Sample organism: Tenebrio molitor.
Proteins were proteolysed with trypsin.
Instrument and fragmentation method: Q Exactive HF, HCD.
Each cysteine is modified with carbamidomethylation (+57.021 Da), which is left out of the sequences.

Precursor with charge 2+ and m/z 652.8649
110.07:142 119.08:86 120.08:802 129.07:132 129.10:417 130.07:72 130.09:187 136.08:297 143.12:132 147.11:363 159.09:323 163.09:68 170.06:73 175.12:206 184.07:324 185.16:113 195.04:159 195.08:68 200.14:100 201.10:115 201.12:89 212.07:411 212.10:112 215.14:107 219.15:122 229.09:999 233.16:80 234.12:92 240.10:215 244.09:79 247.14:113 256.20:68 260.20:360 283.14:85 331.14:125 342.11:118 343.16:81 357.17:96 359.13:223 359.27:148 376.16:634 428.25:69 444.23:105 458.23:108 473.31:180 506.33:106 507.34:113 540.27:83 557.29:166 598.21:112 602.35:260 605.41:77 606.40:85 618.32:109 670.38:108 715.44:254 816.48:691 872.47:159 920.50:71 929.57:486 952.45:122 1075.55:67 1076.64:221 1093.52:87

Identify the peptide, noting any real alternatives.
NNFLTLENVLK, 99%

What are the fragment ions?
120.08: Imm-F | 129.10: y1-H2O | 130.09: y1-NH3 | 147.11: y1 | 201.10: a2 | 212.07: b2-NH3 | 215.14: internal-LT | 229.09: b2 | 244.09: internal-EN | 260.20: y2 | 343.16: internal-ENV | 357.17: internal-LEN | 359.13: b3-NH3 | 359.27: y3 | 376.16: b3 | 458.23: internal-TLEN | 473.31: y4 | 602.35: y5 | 715.44: y6 | 816.48: y7 | 929.57: y8 | 1076.64: y9